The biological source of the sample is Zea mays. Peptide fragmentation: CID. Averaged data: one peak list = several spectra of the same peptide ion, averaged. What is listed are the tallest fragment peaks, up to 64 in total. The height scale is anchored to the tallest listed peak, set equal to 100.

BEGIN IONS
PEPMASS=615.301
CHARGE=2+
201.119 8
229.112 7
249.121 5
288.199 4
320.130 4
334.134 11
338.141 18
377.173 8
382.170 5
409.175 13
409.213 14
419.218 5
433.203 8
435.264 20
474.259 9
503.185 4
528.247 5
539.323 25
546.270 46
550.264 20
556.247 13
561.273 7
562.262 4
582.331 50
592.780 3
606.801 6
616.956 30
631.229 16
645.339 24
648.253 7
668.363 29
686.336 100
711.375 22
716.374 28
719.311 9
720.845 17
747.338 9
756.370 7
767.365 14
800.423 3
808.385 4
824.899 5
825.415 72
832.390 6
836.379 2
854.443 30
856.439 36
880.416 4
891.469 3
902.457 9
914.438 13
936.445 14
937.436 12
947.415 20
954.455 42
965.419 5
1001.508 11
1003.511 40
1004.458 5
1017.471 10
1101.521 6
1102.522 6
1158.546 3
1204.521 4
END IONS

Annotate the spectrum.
{"288.199": "y2+", "435.264": "y3+", "582.331": "y4+", "711.375": "y5+", "825.415": "y6+", "954.455": "y7+", "1101.521": "y8+", "1158.546": "y9+", "648.253": "b6+", "808.385": "y6-NH3+", "936.445": "y7-H2O+", "937.436": "y7-NH3+", "631.229": "b6-NH3+", "334.134": "int(GFE)", "1102.522": "y8+ isotope"}

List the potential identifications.
AGFENEFFLR - 99%

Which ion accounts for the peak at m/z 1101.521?
m/z 1101.521 = y8+; the last 8 residues (FENEFFLR), charge 1+.

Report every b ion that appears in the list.
b6.

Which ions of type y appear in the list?
y2, y3, y4, y5, y6, y7, y8 and y9.